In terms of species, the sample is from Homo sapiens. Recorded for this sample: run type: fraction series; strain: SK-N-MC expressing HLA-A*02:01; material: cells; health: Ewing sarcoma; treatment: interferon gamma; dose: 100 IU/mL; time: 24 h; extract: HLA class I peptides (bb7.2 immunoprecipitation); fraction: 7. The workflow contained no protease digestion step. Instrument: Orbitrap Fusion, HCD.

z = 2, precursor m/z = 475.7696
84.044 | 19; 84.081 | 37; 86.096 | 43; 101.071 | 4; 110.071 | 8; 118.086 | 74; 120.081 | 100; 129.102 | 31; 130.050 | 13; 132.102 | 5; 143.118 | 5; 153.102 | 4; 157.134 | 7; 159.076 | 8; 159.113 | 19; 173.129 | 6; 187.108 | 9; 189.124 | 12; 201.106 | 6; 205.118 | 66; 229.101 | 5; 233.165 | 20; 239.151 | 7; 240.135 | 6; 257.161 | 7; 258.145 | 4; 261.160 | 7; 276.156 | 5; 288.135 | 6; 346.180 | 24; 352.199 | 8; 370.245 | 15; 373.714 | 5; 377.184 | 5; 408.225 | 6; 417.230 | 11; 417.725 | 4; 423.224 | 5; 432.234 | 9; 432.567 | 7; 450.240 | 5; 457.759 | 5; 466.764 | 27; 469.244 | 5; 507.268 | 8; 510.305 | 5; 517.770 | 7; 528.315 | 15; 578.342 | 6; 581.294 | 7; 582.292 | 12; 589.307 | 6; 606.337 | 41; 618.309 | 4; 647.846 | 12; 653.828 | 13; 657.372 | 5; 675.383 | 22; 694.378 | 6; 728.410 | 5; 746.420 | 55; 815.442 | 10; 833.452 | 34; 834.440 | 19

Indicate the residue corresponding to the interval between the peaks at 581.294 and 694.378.
The residue mass of leucine or isoleucine (L/I) is 113.084, which matches the gap of 113.084.

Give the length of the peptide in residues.
Residue count: 9.

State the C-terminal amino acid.
Residue: valine (V).

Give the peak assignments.
- 118.086: y1+ +V
- 205.118: y2+ +S
- 276.156: y3+ +A
- 423.224: y4+ +F
- 581.294: y6+ +GT
- 694.378: y7+ +I
- 257.161: b2+ +KQ
- 370.245: b3+ +I
- 528.315: b5+ +GT
- 675.383: b6+ +F
- 746.420: b7+ +A
- 373.714: b7++
- 833.452: b8+ +S
- 417.230: b8++
- 187.108: y2-H2O+
- 258.145: y3-H2O+
- 239.151: b2-H2O+
- 240.135: b2-NH3+
- 510.305: b5-H2O+
- 657.372: b6-H2O+
- 728.410: b7-H2O+
- 815.442: b8-H2O+
- 408.225: b8-H2O++
- 466.764: precursor-H2O++
- 159.076: internal GT
- 377.184: internal GTFA
- 84.044: imm Q-NH3
- 84.081: imm K-NH3
- 86.096: imm L/I
- 101.071: imm Q
- 120.081: imm F

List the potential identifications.
KQIGTFASV (almost certain)

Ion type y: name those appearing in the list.
y1, y2, y3, y4, y6 and y7.

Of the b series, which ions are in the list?
b2, b3, b5, b6, b7 and b8.